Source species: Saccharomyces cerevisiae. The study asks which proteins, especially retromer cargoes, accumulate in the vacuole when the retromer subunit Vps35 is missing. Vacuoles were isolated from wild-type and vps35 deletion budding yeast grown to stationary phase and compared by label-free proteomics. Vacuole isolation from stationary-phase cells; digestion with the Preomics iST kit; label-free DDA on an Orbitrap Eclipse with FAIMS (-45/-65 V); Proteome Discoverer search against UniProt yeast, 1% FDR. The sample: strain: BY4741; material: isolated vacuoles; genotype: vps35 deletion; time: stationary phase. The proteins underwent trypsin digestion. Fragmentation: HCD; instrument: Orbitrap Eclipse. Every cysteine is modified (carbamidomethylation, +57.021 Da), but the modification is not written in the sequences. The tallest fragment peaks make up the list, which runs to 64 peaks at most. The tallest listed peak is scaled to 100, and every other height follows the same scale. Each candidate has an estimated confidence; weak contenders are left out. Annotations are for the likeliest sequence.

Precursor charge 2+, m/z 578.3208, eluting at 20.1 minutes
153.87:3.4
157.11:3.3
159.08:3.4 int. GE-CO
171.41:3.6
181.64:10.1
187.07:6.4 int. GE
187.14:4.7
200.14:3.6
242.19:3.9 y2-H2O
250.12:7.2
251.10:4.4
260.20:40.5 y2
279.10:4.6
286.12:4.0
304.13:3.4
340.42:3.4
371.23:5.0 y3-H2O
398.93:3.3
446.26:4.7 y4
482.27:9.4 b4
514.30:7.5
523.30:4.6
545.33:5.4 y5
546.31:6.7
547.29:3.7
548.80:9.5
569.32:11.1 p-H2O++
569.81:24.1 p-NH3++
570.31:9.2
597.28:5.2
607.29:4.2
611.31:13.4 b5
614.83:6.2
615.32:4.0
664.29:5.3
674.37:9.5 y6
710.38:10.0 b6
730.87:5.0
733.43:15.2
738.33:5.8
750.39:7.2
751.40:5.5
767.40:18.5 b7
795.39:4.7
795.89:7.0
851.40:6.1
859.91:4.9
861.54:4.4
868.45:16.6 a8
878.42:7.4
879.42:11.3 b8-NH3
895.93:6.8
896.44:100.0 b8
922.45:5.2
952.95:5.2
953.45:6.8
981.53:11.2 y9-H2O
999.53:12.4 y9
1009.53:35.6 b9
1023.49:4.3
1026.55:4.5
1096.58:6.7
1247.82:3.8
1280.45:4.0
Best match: RPIDEVGELK
How sure: almost certain, 99%
Modified residues: none
Monoisotopic mass: 1154.6295 Da
Precursor mass error: -2.2 ppm
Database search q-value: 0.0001
Source protein: Protein MLP1 (MLP1, Q02455)
Residues: 1831-1840
Protein's organism: Saccharomyces cerevisiae
Residues whose order the peaks leave open: P2-D4